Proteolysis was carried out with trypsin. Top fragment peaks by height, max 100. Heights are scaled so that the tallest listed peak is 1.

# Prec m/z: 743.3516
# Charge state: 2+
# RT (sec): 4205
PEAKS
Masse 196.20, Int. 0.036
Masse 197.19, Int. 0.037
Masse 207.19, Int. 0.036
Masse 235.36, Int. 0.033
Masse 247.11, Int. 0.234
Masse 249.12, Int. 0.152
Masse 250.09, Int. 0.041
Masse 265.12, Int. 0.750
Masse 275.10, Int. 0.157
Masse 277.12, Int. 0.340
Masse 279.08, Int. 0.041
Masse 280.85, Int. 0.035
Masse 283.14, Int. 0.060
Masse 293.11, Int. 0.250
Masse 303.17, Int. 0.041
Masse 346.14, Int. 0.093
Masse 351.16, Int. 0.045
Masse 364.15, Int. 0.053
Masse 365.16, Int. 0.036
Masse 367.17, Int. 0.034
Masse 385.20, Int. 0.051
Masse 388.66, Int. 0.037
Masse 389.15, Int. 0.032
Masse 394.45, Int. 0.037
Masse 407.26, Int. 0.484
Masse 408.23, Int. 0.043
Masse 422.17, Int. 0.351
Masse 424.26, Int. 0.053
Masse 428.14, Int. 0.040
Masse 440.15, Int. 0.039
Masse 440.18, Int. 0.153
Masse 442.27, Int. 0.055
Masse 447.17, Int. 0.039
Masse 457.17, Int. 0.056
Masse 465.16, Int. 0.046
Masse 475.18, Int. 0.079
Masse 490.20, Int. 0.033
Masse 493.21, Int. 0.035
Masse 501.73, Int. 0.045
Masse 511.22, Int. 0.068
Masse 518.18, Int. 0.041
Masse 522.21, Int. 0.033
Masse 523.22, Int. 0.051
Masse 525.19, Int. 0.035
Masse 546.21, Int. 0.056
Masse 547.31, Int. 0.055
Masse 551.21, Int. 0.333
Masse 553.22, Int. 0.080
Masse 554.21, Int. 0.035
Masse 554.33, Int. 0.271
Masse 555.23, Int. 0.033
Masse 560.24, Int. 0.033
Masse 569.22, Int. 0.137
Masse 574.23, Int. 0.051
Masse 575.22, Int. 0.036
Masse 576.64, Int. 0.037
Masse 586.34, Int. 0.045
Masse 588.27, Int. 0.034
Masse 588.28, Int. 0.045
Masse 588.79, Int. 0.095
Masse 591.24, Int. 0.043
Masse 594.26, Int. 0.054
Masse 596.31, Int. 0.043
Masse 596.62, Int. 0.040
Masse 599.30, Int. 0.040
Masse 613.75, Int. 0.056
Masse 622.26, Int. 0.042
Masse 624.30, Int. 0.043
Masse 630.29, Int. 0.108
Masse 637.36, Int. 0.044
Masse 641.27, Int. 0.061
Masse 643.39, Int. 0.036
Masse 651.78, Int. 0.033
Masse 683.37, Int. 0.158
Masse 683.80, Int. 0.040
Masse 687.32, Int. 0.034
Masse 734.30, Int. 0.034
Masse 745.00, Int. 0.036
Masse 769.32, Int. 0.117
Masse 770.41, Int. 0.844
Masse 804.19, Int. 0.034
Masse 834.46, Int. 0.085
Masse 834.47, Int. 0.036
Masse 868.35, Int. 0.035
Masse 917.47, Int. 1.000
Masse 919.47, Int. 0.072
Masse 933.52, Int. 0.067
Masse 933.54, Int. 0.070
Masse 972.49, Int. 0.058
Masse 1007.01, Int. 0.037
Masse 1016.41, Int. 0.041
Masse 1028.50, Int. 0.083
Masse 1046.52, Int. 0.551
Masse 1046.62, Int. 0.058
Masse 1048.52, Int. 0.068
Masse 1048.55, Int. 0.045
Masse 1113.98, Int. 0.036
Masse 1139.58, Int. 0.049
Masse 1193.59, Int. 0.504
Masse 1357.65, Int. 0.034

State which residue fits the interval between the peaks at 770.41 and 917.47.
Difference 147.06, in line with phenylalanine (F) (residue mass 147.07).

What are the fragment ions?
249.12  FE-28 internal
265.12  a2
275.10  b2-18
277.12  FE internal
293.11  b2
346.14  EFS-18 internal
364.15  EFS internal
407.26  y3
408.23  FFL internal
422.17  b3-18
440.18  b3
511.22  FEFS internal
551.21  b4-18
554.33  y4
569.22  b4
683.37  y5
770.41  y6
917.47  y7
1028.50  y8-18
1046.52  y8
1193.59  y9

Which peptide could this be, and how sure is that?
EYFEFSEFFLK (confident, 99%)